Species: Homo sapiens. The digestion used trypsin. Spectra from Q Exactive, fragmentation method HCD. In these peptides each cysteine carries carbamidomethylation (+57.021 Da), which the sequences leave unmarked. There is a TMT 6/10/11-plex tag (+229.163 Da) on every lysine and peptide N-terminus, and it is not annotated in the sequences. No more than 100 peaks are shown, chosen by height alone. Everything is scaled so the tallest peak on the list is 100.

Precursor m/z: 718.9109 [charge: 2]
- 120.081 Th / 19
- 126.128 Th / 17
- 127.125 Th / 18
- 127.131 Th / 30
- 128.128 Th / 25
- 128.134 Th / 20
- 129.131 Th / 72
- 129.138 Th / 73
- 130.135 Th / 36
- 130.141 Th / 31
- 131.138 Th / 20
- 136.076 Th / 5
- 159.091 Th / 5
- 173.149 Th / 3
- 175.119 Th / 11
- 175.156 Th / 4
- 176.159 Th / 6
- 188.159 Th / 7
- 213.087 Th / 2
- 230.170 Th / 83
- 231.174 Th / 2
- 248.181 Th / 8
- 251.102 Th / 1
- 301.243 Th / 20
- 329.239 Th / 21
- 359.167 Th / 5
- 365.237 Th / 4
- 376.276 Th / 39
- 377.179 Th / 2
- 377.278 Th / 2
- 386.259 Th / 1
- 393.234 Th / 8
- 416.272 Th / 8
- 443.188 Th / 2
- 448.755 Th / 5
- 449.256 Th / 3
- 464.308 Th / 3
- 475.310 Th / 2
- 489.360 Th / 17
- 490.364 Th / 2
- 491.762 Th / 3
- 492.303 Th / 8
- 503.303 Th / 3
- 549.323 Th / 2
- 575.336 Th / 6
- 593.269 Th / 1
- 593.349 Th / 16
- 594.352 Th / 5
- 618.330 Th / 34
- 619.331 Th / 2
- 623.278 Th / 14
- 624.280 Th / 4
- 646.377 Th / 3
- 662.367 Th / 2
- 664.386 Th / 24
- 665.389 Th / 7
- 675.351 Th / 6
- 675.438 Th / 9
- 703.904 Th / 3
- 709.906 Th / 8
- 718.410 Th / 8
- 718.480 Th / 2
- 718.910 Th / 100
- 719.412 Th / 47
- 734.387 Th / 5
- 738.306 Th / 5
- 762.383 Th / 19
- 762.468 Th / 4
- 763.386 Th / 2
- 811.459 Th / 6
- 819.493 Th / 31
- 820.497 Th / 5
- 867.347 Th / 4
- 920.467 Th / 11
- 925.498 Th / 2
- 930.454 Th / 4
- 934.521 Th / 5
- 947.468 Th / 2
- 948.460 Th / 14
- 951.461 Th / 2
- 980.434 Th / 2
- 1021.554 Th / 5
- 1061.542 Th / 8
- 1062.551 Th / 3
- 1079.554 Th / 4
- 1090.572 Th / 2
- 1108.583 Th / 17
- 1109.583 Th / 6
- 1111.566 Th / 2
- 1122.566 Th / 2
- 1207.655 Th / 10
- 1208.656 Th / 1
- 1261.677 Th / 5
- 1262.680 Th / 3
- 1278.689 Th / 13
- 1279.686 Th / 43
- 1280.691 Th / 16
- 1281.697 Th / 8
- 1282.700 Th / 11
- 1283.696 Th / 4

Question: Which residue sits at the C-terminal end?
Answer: Lysine (K)

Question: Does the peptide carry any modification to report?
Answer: No, none.

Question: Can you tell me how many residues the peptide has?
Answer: It contains 9 residues.

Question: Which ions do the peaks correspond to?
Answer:
| m/z | ion |
|---|---|
| 126.128 | reporter |
| 127.125 | reporter |
| 127.131 | reporter |
| 128.128 | reporter |
| 128.134 | reporter |
| 129.131 | reporter |
| 129.138 | reporter |
| 130.135 | reporter |
| 130.141 | reporter |
| 131.138 | reporter |
| 159.091 | imm. W |
| 230.170 | cleaved tag |
| 231.174 | cleaved tag 13C |
| 301.243 | a1 |
| 329.239 | b1 |
| 376.276 | y1 |
| 377.278 | y1 13C |
| 416.272 | b2 |
| 475.310 | a3 |
| 489.360 | y2 |
| 490.364 | y2 13C |
| 503.303 | b3 |
| 618.330 | b4 |
| 619.331 | b4 13C |
| 675.351 | b5 |
| 675.438 | y3 |
| 709.906 | precursor-H2O^2 |
| 718.910 | precursor^2 |
| 719.412 | precursor^2 13C |
| 734.387 | a6 |
| 762.383 | b6 |
| 762.468 | y4 |
| 763.386 | b6 13C |
| 819.493 | y5 |
| 820.497 | y5 13C |
| 920.467 | a7 |
| 930.454 | b7-H2O |
| 934.521 | y6 |
| 948.460 | b7 |
| 1021.554 | y7 |
| 1061.542 | b8 |
| 1062.551 | b8 13C |
| 1090.572 | y8-H2O |
| 1108.583 | y8 |
| 1109.583 | y8 13C |

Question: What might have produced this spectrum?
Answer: VSSDGSWLK
Confidence in the match: 99%

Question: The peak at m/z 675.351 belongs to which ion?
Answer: At m/z 675.351 the ion is b5, which denotes the first 5 residues (VSSDG), charge 1+.